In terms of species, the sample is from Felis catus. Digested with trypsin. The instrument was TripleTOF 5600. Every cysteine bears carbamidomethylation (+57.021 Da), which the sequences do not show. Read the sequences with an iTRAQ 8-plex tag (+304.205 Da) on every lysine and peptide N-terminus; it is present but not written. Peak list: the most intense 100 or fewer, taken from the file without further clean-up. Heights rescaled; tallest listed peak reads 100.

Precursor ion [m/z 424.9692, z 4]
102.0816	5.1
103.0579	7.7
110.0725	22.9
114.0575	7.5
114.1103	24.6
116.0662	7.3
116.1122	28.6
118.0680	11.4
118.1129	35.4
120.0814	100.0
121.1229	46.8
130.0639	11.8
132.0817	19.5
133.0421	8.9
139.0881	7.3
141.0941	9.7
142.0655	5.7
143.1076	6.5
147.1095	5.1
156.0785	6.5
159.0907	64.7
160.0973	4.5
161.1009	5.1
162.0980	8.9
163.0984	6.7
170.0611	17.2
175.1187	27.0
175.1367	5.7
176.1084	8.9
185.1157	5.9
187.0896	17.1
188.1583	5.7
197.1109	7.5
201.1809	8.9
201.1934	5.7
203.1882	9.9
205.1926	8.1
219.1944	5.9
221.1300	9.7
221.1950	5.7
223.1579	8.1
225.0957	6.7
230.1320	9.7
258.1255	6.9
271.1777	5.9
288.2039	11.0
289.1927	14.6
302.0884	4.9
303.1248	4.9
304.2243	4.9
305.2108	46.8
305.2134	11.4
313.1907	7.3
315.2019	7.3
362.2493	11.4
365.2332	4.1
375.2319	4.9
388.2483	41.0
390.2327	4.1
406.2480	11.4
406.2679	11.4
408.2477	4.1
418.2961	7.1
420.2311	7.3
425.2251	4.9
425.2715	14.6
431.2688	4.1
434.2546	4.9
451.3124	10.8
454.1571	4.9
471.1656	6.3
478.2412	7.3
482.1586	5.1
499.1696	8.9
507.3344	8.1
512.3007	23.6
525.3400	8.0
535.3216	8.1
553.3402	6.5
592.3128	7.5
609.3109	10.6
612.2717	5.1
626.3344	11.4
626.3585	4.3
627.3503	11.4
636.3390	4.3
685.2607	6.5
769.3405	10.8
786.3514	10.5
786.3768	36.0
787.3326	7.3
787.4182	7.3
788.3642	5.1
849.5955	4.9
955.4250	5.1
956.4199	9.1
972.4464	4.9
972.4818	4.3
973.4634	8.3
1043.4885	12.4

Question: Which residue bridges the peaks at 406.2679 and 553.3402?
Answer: The residue matching the gap of 147.0723 is phenylalanine (F), residue mass 147.0684.

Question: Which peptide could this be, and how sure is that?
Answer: TFTAWCNSHLR
Assignment confidence: 99%

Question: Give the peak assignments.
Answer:
  159.0907 imm W
  121.1229 tag reporter
  786.3768 y6
  118.1129 tag reporter
  116.1122 tag reporter
  175.1187 y1
  114.1103 tag reporter
  512.3007 y4
  110.0725 imm H
  1043.4885 y8
  305.2134 intact tag
  406.2679 b1
  626.3344 y5
  288.2039 y2
  769.3405 y6-NH3
  609.3109 y5-NH3
  133.0421 imm C(cam)
  535.3216 b2-H2O
  525.3400 a2
  553.3402 b2
  271.1777 y2-NH3
  955.4250 y7-NH3
  972.4464 y7

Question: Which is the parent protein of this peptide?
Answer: Actinin alpha 4 (ACTN4, A0ABI8AA22), residues 168 to 178; number of other genes with the same peptide: 3.

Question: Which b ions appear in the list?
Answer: b1 and b2.